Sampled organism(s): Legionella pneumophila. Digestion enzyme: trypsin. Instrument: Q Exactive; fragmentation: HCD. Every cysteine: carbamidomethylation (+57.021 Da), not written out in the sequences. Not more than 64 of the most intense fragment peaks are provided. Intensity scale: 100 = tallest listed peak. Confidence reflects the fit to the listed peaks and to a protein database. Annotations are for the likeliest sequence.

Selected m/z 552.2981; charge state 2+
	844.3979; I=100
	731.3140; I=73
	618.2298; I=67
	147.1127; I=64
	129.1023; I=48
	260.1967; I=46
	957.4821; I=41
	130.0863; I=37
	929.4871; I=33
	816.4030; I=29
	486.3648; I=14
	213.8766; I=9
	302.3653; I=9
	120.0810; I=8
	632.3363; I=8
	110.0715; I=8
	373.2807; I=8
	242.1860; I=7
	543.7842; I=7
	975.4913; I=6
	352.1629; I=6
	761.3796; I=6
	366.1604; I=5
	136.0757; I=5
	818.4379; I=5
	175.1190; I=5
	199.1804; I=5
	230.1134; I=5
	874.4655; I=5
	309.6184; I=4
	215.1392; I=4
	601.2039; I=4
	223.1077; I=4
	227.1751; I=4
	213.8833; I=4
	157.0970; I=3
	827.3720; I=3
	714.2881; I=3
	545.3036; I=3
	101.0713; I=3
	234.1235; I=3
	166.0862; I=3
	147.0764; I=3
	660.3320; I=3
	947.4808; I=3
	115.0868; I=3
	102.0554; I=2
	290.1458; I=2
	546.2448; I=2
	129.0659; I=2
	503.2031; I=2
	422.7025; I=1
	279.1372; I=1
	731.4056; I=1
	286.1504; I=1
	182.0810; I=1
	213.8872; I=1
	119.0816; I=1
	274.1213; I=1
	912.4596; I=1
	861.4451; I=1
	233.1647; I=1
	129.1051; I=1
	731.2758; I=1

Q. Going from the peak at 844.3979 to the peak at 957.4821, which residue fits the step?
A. The match is leucine or isoleucine (L/I): gap 113.0842, residue mass 113.0841.

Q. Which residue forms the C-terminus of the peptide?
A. Lysine, K.

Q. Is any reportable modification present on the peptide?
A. None.

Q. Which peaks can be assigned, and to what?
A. y1+ +K (147.1127); y2+ +L (260.1967); y3+ +L (373.2807); y4+ +L (486.3648); y7+ +GCD (818.4379); y8+ +E (947.4808); b2+ +RE (286.1504); b4+ +GC (503.2031); b5+ +D (618.2298); b5++ (309.6184); b6+ +L (731.3140); b6++ (366.1604); b7+ +L (844.3979); b7++ (422.7025); b8+ +L (957.4821); y1-H2O+ (129.1023); y1-NH3+ (130.0863); y2-H2O+ (242.1860); b5-NH3+ (601.2039); b6-NH3+ (714.2881); b7-NH3+ (827.3720); a7+ (816.4030); a8+ (929.4871); precursor-NH3++ (543.7842); internal LL-CO (199.1804); internal LL (227.1751); Imm-E (102.0554)

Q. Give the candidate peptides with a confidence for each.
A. REGCDLLLK (prob. 99%)